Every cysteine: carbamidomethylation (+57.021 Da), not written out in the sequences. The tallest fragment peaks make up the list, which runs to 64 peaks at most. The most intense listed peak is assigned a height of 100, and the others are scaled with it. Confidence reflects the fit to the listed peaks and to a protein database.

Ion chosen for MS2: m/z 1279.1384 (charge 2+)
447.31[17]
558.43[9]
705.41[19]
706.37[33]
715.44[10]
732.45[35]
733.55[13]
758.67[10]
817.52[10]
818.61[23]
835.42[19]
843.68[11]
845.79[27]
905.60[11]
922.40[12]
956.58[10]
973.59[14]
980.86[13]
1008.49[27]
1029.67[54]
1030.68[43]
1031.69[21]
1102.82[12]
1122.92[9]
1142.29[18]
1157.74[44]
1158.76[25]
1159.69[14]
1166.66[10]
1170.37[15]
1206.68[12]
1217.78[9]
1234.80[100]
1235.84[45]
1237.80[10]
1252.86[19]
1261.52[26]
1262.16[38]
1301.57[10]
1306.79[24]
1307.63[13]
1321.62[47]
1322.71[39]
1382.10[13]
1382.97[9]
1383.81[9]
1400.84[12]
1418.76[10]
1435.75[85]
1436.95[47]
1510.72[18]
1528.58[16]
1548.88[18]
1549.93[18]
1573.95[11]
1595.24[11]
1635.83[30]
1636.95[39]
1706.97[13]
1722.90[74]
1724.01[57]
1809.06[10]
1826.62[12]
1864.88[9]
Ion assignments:
- 558.43: b5-NH3
- 705.41: b6-NH3
- 715.44: y6-NH3
- 732.45: y6
- 733.55: y6 iso1
- 817.52: b7-H2O
- 818.61: y14 2+ or b7-NH3
- 835.42: b7
- 905.60: b8-NH3
- 922.40: b8
- 1008.49: y8
- 1234.80: y10
- 1235.84: y10 iso1
- 1306.79: b12-NH3
- 1307.63: b12-NH3 iso1
- 1321.62: y11
- 1322.71: y11 iso1
- 1418.76: y12-NH3
- 1435.75: y12
- 1436.95: y12 iso1
- 1548.88: y13
- 1635.83: y14
- 1722.90: y15
- 1724.01: y15 iso1
- 1809.06: b16-NH3
Call: QFIGEFISSLNSPEYIANQYTK(+8.01), probable
Modifications: a heavy SILAC label on K22
Molecular formula: C111[13C]6H173N25[15N]2O37
Cleavages seen: 8 of 21
Protein: Peptidase M16 family protein (NWMN_1188, A0A0H3K8A8)
Location: 362-383
Protein's organism: Staphylococcus aureus
Order not shown by the fragments: Q1-I7, P13-E14, Y15-I16, A17-K22

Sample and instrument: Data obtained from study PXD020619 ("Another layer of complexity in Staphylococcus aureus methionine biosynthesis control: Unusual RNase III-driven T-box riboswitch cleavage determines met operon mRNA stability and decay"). The biological source of the sample is Staphylococcus aureus subsp. aureus str. Newman. The digest was prepared with trypsin. The technique used to fragment the peptides was CID. Fragment tolerance: 0.5 m/z.